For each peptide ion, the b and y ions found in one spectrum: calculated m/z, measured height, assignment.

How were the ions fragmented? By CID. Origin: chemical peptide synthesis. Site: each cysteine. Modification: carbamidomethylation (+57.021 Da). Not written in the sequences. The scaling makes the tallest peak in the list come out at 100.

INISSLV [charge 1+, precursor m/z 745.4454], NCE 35
228.134 3 b2
231.170 1 y2
341.218 5 b3
405.234 4 y4
428.250 6 b4
515.282 21 b5
518.318 9 y5
628.366 100 b6
632.361 4 y6

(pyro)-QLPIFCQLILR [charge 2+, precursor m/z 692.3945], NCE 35
288.203 16 y2
322.176 3 b3
401.287 13 y3
435.260 9 b4
475.268 1 y7^2
514.371 5 y4
580.336 100 y9^2
582.329 14 b5
642.430 8 y5
742.359 3 b6
802.460 21 y6
870.418 1 b7
949.529 19 y7
983.502 16 b8
1096.586 21 b9
1209.670 9 b10

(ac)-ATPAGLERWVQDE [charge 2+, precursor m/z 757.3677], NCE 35
263.087 15 y2
312.155 2 b3
383.193 4 b4
391.146 29 y3
440.214 7 b5
490.214 11 y4
512.764 3 b9^2
553.298 9 b6
562.298 11 b10^2
566.275 1 y9^2
601.794 2 y10^2
626.328 16 b11^2
650.320 58 y11^2
676.294 19 y5
682.341 5 b7
683.841 31 b12^2
700.844 74 y12^2
832.395 9 y6
838.442 26 b8
961.437 15 y7
1024.521 29 b9
1074.521 2 y8
1123.589 100 b10
1131.543 6 y9
1202.580 2 y10
1251.648 51 b11
1299.633 5 y11
1366.675 5 b12

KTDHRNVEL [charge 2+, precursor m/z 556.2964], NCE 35
230.150 4 b2
345.177 42 b3
376.694 2 b6^2
384.212 8 y6^2
426.228 32 b7^2
441.725 6 y7^2
474.256 4 y4
482.236 38 b4
490.749 100 b8^2
492.249 30 y8^2
630.357 6 y5
638.337 2 b5
752.380 2 b6
767.416 80 y6
851.448 4 b7
882.443 18 y7
983.490 20 y8

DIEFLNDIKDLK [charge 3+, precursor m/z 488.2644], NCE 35
229.118 10 b2
260.197 4 y2
358.161 3 b3
423.240 1 y7^2
479.782 6 y8^2
553.316 22 y9^2
602.298 3 b10^2
618.313 100 b5

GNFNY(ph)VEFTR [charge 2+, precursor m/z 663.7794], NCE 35
276.167 13 y2
319.140 6 b3
423.235 35 y3
433.183 3 b4
504.713 7 y7^2
552.278 34 y4
578.247 100 y8^2
635.269 8 y9^2
651.346 44 y5
676.213 14 b5
775.281 10 b6
894.376 26 y6
904.324 12 b7
1008.419 38 y7
1051.392 8 b8
1152.440 5 b9
1155.487 6 y8

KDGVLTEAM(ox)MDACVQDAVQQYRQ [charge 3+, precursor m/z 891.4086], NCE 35
303.178 24 y2
372.200 2 b7^2
400.219 4 b4
466.241 34 y3
504.249 1 y8^2
513.303 9 b5
568.278 5 y9^2
594.299 42 y4
604.270 3 b11^2
614.351 7 b6
617.812 3 y10^2
639.789 2 b12^2
697.828 4 y11^2
719.804 6 b13^2
722.358 82 y5
733.346 4 y12^2
743.393 12 b7
769.338 14 b14^2
790.860 4 y13^2
814.430 9 b8
821.426 31 y6
833.368 23 b15^2
856.380 3 y14^2
926.400 26 b17^2
929.898 7 y15^2
961.466 6 b9
965.416 8 y16^2
975.934 55 b18^2
1007.490 32 y8
1029.938 5 y17^2
1039.963 39 b19^2
1080.461 8 y18^2
1092.506 17 b10
1103.993 56 b20^2
1135.549 26 y9
1137.003 15 y19^2
1185.524 83 b21^2
1186.538 56 y20^2
1207.533 8 b11
1215.048 8 y21^2
1234.617 6 y10
1263.575 100 b22^2
1272.562 1 y22^2
1278.570 9 b12
1394.648 4 y11
1438.601 5 b13
1537.670 6 b14

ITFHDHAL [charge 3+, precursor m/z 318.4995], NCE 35
132.102 1 y1
203.139 2 y2
215.139 4 b2
250.137 1 b4^2
296.646 7 y5^2
370.180 23 y6^2
376.180 4 b6^2
411.698 16 b7^2
420.704 100 y7^2
455.225 1 y4

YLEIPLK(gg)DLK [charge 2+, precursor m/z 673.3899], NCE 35
260.197 4 y2
277.155 19 b2
375.224 3 y3
406.197 36 b3
414.253 7 y6^2
470.795 1 y7^2
519.281 17 b4
535.316 6 y8^2
591.858 3 y9^2
616.334 4 b5
617.362 3 y4
730.446 2 y5
827.499 100 y6
940.583 23 y7
971.556 2 b7
1069.625 19 y8
1086.583 5 b8
1199.667 2 b9